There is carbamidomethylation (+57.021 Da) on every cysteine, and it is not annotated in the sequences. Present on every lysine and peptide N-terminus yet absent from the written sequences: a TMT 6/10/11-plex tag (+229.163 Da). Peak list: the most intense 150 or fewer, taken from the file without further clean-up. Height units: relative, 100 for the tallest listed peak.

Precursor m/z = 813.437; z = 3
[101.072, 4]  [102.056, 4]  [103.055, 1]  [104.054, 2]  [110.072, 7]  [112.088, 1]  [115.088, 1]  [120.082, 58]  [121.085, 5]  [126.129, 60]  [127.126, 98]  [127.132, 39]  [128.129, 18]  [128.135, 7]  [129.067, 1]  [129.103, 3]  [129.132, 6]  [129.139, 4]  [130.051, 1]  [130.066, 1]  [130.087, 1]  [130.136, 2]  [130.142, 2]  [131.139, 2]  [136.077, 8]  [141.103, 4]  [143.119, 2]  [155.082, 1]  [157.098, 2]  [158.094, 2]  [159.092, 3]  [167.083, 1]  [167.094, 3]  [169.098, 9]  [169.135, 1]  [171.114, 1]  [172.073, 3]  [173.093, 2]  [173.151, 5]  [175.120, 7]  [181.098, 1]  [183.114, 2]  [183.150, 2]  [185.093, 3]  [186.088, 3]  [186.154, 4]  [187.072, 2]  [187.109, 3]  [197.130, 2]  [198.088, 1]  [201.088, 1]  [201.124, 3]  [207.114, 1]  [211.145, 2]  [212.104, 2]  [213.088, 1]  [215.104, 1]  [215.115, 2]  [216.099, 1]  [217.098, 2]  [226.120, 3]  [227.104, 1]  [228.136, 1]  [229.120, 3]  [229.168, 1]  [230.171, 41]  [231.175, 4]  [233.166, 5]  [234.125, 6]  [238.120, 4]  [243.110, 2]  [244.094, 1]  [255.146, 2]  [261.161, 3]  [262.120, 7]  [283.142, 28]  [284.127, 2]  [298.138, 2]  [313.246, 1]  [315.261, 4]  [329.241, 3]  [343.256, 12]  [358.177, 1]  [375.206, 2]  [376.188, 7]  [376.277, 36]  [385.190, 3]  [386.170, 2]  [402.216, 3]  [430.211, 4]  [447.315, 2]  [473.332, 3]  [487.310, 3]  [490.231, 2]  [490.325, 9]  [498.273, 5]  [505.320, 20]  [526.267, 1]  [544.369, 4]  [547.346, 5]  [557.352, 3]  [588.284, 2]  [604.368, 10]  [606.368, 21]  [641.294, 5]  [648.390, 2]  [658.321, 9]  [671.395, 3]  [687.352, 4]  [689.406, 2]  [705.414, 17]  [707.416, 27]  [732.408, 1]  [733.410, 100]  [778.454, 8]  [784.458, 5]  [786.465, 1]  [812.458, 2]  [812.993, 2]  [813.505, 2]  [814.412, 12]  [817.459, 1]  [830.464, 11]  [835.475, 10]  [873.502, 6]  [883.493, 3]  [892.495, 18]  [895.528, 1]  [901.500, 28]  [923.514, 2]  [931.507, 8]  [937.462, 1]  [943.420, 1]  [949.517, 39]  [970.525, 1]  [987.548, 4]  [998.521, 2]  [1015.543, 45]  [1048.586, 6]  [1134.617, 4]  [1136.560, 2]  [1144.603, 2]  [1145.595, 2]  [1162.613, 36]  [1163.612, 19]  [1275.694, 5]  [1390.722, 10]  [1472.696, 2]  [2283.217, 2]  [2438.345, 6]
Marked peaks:
  101.072 int GA-CO
  102.056 Imm-E
  120.082 Imm-F
  121.085 Imm-F 13C
  126.129 reporter
  127.126 reporter
  127.132 reporter
  128.129 reporter
  128.135 reporter
  129.067 int GA
  129.103 int VG-CO
  129.132 reporter
  129.139 reporter
  130.136 reporter
  130.142 reporter
  131.139 reporter
  141.103 int PA-CO
  155.082 int AT-H2O
  157.098 int VG
  158.094 int AN-CO
  169.098 int PA
  172.073 int GGG
  173.093 int AT
  186.088 int AN
  187.072 int GE
  187.109 int DV-CO
  201.124 int LD-CO
  215.104 int DV
  227.104 int EP
  229.120 int LD
  230.171 intact tag
  231.175 intact tag 13C
  233.166 int FL-CO
  234.125 int NF-CO
  243.110 int GGGA
  244.094 int GGE
  261.161 int FL
  262.120 int NF
  283.142 int PAN
  284.127 int GEP
  298.138 int EPA
  315.261 a1
  343.256 b1
  375.206 int NFL
  376.188 int FLD
  376.277 y1
  430.211 int PANF
  487.310 y2-H2O
  490.231 int NFLD
  490.325 b2
  505.320 y2
  547.346 b3
  604.368 b4
  606.368 y3
  658.321 int PANFLD
  689.406 y4-H2O
  705.414 a5
  707.416 y4
  733.410 b5
  778.454 y5
  817.459 y6-H2O
  830.464 b6
  835.475 y6
  873.502 a7
  883.493 b7-H2O
  892.495 y7
  901.500 b7
  931.507 y8-H2O
  949.517 y8
  987.548 a8
  998.521 b8-NH3
  1015.543 b8
  1048.586 y9
  1134.617 a9
  1144.603 b9-H2O
  1145.595 b9-NH3
  1162.613 b9
  1163.612 b9 13C
  1275.694 b10
  1390.722 b11
Best match: LFGGEPANFLDVGGGATTEK
P(correct): 0.99
Next best: none in contention
Molecular formula: C104[13C]8H174N24[15N]2O34
Monoisotopic mass: 2437.2895 Da
Matched intensity: 85%
Bonds covered: 19 of 19
Measured neutral mass: 2437.289 Da
Residues the ladder does not order: none

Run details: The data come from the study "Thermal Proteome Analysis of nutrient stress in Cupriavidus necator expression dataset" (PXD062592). Species: Cupriavidus necator H16. Sample details: strain: H16; material: cells. The digest was prepared with trypsin. MS/MS acquired on Q Exactive. Note that fragments of known charge are reported as if singly charged.